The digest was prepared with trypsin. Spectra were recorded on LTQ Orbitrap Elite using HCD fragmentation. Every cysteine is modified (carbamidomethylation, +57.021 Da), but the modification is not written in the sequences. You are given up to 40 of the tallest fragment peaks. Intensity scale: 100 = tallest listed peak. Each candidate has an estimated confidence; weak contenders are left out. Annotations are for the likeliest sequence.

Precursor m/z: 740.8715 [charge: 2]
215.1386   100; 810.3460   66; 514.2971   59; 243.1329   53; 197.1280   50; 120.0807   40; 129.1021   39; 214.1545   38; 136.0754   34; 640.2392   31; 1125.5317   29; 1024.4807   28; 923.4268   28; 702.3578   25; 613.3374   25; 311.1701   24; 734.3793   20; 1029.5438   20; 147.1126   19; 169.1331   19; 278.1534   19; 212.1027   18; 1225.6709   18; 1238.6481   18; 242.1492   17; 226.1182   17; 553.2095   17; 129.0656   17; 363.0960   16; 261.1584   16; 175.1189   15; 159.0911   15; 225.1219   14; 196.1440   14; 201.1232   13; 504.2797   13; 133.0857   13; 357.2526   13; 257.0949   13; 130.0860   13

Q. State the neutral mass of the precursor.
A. With 1.00728 as the proton mass, (m/z − 1.00728) × 2 = 1479.728 Da.

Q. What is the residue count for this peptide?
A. Residue count: 13.

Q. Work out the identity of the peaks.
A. 129.1021 [y1-18], 130.0860 [y1-17], 147.1126 [y1], 215.1386 [a2], 225.1219 [b2-18], 243.1329 [b2], 278.1534 [y2], 363.0960 [SCD internal], 553.2095 [y4], 640.2392 [y5], 810.3460 [y7], 923.4268 [y8], 1024.4807 [y9], 1125.5317 [y10]

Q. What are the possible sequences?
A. EILTTLGLSCDMK [0.99]

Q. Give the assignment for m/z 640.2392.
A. Ion y5 is the peak at m/z 640.2392: the last 5 residues (SCDMK), charge 1+.